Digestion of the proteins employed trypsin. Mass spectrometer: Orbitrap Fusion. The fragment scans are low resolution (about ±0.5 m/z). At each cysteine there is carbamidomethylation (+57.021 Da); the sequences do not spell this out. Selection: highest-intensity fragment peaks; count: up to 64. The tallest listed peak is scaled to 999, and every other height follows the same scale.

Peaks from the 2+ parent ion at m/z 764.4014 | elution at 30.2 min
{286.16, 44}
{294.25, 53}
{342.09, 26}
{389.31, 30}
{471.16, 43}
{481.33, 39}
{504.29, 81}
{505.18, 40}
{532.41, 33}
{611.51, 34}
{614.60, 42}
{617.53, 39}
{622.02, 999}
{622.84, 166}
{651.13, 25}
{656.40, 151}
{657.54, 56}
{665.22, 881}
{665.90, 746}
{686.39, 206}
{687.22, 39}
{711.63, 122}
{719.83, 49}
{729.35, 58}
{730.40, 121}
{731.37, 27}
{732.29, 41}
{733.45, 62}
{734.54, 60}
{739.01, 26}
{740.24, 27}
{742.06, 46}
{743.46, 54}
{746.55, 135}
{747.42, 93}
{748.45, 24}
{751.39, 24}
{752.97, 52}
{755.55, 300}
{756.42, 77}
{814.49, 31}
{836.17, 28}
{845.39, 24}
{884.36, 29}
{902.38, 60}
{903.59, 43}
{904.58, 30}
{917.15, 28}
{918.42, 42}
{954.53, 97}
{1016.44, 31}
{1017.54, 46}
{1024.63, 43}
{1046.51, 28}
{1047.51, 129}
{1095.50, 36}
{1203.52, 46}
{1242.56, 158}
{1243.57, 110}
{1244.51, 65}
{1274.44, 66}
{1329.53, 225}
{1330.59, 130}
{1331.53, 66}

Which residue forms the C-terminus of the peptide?
The residue is lysine (K).

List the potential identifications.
{"VVSPENGDLLDIEK": 0.99}

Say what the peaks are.
286.16 b3, 389.31 y3, 504.29 y4, 622.02 y11^2+, 656.40 y12-H2O^2+, 665.22 y12^2+ or b7-H2O, 730.40 y6, 731.37 y6 isotope, 755.55 parent-H2O^2+, 845.39 y7, 884.36 y8-H2O, 902.38 y8, 1016.44 y9, 1024.63 b10, 1242.56 y11, 1243.57 y11 isotope, 1329.53 y12, 1330.59 y12 isotope

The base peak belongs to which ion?
m/z 622.02 is identified as y11^2+, representing the last 11 residues (PENGDLLDIEK), charge 2+.

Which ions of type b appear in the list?
b3 and b10.

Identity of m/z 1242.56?
The peak at m/z 1242.56 is y11: the last 11 residues (PENGDLLDIEK), charge 1+.